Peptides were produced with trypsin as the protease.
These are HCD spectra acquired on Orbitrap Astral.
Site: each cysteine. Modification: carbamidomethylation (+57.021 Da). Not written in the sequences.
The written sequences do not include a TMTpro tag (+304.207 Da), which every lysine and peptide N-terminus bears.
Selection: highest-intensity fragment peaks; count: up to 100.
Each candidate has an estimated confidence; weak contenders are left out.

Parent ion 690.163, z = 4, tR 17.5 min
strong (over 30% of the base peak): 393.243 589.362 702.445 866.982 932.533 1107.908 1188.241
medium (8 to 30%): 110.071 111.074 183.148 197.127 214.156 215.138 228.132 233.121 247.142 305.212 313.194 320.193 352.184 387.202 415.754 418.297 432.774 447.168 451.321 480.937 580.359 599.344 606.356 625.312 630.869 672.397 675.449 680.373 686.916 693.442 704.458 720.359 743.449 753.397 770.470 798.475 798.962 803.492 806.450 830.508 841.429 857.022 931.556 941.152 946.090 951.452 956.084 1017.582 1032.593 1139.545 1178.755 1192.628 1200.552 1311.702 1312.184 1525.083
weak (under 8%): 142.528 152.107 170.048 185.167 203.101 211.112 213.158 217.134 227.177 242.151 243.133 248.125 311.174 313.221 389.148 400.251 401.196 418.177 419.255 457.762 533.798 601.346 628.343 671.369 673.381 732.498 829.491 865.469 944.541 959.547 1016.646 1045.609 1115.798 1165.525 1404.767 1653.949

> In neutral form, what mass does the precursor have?
The value is 2756.623 Da, the product of (m/z − 1.00728) and 4.

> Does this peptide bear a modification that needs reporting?
Modifications to report: none.

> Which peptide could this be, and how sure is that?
{"NIGLTELVQIIINTTHLEK": "99%"}

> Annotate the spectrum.
110.071 Imm-H
305.212 intact tag
415.754 y4²⁺
419.255 b1
451.321 y1
457.762 y5-NH3²⁺
580.359 y2
589.362 b3
675.449 y3-H2O
686.916 y9²⁺
693.442 y3
702.445 b4
743.449 y10²⁺
798.475 y11-H2O²⁺
798.962 y11-NH3²⁺
803.492 b5
830.508 y4
857.022 y12²⁺
931.556 y5
932.533 b6
1032.593 y6
1045.609 b7

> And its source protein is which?
Exocyst complex component 6B (EXOC6B, Q9Y2D4), residues 550 to 568.